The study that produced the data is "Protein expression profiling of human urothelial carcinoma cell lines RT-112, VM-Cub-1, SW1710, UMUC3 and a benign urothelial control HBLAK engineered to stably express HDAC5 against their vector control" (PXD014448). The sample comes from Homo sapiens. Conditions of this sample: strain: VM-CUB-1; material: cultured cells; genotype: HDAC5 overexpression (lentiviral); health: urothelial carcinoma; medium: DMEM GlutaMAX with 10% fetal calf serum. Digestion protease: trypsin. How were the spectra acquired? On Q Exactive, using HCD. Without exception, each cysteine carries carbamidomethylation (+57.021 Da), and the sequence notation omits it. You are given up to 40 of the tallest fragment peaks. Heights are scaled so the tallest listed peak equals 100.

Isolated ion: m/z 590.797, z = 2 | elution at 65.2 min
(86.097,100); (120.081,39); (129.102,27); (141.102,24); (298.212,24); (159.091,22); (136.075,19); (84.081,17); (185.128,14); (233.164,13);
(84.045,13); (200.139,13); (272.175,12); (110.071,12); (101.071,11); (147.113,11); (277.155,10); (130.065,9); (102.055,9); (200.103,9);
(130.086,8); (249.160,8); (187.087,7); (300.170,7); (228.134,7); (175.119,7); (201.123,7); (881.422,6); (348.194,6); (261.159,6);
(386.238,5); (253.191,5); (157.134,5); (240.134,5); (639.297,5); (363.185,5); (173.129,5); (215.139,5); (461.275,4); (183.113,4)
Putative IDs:
1. LWIEFESEK [98%]
Elemental formula: C56H81N11O17
Theoretical neutral mass: 1179.5812 Da
Bonds covered: 4 of 8
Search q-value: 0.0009
From protein: E3 ubiquitin-protein ligase NEDD4-like (NEDD4L, Q96PU5)
Protein positions: 648-656
Taxon: Homo sapiens
Precursor neutral mass: 1179.579 Da
Peak identities: 84.045 = Imm-E-H2O, 84.081 = Imm-K-NH3, 86.097 = Imm-L/I, 102.055 = Imm-E, 120.081 = Imm-F, 129.102 = y1-H2O, 130.086 = y1-NH3, 147.113 = y1, 159.091 = Imm-W, 272.175 = a2, 300.170 = b2, 363.185 = y3, 639.297 = y5, 881.422 = y7